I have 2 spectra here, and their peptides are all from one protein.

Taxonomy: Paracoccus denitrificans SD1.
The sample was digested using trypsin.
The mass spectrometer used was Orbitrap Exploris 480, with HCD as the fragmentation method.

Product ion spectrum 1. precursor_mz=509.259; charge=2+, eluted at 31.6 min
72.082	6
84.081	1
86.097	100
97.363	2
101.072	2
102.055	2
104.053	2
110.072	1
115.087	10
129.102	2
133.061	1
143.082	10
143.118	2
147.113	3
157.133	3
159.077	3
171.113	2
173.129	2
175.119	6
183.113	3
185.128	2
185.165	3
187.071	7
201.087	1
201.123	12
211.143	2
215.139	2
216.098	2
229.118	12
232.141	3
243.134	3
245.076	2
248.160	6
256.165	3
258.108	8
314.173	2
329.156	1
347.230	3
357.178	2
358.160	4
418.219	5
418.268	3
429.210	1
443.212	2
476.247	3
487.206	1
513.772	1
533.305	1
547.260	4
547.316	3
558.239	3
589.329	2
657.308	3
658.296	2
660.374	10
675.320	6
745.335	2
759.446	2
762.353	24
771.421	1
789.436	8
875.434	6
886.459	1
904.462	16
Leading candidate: AALSQEWGR, confident, 99%
Peak assignments: 86.097 -> imm. L/I, 762.353 -> y6, 201.123 -> int. LS, 143.082 -> b2, 115.087 -> a2, 258.108 -> int. QE, 875.434 -> y7, 675.320 -> y5, 175.119 -> y1, 418.219 -> y3, 547.260 -> y4, 157.133 -> int. AL-CO, 183.113 -> int. LS-H2O, 657.308 -> y5-H2O, 232.141 -> y2, 256.165 -> b3, 102.055 -> imm. E, 185.128 -> int. AL, 658.296 -> y5-NH3, 173.129 -> int. LS-CO, 101.072 -> imm. Q, 216.098 -> int. SQ, 329.156 -> y5-H2O 2+
Probably mixed in: IDEIEAVTK [z=2] - 147.113 -> y1, 229.118 -> b2, 248.160 -> y2, 347.230 -> y3, 358.160 -> b3, 418.268 -> y4, 789.436 -> y7, 904.462 -> y8

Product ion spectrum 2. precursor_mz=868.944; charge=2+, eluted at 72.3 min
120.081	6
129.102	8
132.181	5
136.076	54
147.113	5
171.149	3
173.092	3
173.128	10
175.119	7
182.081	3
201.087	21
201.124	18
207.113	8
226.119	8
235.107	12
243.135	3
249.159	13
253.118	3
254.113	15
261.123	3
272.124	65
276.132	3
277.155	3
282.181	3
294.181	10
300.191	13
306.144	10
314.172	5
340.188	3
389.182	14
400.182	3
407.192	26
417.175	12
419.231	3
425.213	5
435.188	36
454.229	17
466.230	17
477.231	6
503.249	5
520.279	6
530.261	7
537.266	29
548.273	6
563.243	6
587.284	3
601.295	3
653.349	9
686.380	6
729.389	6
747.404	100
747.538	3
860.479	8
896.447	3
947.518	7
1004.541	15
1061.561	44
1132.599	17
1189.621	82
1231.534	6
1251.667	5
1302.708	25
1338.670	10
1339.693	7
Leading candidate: EAAYIGAGGSIPIAGDFK, confident, 99%
Peak assignments: 747.404 -> y7, 1189.621 -> y13, 272.124 -> b3, 136.076 -> imm. Y, 1061.561 -> y11, 435.188 -> b4, 537.266 -> y5, 407.192 -> a4, 1302.708 -> y14, 201.087 -> b2, 201.124 -> int. SI, 466.230 -> y4, 1132.599 -> y12, 454.229 -> int. PIAGD, 1004.541 -> y10, 254.113 -> b3-H2O, 417.175 -> b4-H2O, 235.107 -> int. AY, 306.144 -> int. AAY, 294.181 -> y2, 173.128 -> int. SI-CO, 207.113 -> int. AY-CO, 129.102 -> y1-H2O, 947.518 -> y9, 530.261 -> b5-H2O, 120.081 -> imm. F, 548.273 -> b5, 520.279 -> a5, 729.389 -> y7-H2O, 147.113 -> y1, 601.295 -> int. PIAGDF, 587.284 -> b6-H2O, 277.155 -> y2-NH3, 173.092 -> a2, 419.231 -> int. AAYI, 282.181 -> int. PIA

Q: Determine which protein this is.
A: Peptidase M20 (Pden_1823, A1B326).

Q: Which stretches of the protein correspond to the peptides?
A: AALSQEWGR (389-397), EAAYIGAGGSIPIAGDFK (398-415).

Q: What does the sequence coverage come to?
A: Out of 461 residues, 27; that is 6%.